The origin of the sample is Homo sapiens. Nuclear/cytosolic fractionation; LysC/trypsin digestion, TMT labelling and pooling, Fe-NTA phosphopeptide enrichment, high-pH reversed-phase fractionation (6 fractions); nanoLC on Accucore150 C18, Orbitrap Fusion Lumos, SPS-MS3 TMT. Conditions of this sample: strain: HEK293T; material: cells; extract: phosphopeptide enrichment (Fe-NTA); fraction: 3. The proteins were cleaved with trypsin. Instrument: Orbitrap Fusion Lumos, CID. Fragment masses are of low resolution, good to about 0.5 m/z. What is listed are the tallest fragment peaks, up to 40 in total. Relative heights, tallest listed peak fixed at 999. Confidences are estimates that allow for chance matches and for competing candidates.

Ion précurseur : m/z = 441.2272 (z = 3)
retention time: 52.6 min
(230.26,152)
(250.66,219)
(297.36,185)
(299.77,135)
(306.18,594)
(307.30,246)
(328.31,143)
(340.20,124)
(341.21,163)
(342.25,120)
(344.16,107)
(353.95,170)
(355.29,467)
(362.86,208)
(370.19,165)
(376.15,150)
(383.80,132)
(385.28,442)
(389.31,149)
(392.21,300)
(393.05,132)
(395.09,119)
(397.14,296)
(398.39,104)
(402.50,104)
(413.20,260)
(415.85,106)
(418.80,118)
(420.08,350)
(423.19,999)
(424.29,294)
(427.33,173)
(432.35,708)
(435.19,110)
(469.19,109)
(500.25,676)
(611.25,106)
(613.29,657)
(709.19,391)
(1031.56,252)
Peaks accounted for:
y(4)++: 250.66
b(4)-H3PO4++: 306.18
b(4)++: 355.29
y(3): 385.28
y(7)++ or b(6)-H3PO4++: 420.08
p-H2O+++: 435.19
b(6)++ or b(7)-H3PO4++: 469.19
y(4): 500.25
b(4)-H3PO4: 611.25
y(5): 613.29
b(4): 709.19
Sequence: [+229.1629]-SS[+79.9663]PQLDPLR [0.80] / [+229.1629]-S[+79.9663]SPQLDPLR [0.20]
These differ only in where the modification sits.
Protein match: Protein LSM14 homolog A (LSM14A, Q8ND56)
Position in protein: 182-190
Protein's organism: Homo sapiens
Neutral mass: 1320.660 Da